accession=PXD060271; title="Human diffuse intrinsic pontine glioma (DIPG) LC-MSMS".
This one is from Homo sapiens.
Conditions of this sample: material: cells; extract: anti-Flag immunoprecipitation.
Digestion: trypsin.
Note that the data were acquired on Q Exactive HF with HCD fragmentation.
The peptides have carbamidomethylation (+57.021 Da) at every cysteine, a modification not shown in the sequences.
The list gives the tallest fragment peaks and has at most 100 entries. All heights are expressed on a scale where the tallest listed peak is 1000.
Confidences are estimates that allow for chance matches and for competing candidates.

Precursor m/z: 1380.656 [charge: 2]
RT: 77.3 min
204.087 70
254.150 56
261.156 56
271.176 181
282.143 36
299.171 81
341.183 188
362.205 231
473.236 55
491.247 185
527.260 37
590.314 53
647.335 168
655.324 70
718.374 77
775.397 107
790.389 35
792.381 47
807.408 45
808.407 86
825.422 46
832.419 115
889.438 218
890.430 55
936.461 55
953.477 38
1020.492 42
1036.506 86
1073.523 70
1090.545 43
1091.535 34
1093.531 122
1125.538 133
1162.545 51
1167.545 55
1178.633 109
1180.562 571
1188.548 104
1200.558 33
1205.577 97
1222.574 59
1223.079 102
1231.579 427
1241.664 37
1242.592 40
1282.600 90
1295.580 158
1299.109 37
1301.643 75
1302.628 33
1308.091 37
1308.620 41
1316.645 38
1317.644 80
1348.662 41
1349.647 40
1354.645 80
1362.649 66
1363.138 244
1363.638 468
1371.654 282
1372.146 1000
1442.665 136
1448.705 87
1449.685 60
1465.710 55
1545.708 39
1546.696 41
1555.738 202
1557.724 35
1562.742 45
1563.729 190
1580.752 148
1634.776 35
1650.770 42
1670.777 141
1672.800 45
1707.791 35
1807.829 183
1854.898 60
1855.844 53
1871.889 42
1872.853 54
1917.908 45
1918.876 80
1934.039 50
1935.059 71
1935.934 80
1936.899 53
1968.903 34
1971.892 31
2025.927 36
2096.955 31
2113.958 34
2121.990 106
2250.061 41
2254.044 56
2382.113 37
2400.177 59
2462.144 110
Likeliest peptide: unassigned
Measured neutral mass: 2759.297 Da